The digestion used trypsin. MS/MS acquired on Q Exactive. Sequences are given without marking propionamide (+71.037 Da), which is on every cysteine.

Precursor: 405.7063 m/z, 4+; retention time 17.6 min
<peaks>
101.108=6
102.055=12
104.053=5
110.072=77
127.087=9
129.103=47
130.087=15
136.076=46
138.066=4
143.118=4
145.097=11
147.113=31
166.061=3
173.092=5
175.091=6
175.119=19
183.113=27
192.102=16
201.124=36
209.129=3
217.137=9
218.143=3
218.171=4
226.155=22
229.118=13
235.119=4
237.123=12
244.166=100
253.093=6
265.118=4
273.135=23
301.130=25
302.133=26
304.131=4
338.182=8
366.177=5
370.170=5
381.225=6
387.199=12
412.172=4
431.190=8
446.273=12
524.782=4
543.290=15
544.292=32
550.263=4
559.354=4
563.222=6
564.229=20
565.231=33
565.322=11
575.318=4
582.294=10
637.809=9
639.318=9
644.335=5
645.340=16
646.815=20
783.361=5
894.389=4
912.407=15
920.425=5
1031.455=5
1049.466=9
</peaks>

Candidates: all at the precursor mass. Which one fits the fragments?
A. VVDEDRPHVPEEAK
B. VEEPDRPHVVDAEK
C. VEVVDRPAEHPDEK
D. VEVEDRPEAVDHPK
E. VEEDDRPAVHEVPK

D = VEVEDRPEAVDHPK.

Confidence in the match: almost certain
Annotation: y2 244.17; H immonium 110.07; y1-H2O 129.10; a2 201.12; y1 147.11; y2-H2O 226.16; y11^2 646.82; y1-NH3 130.09; b2 229.12; E immonium 102.06; y10^2 582.29; y11-H2O^2 637.81; y3 381.23; K immonium 101.11; y9^2 524.78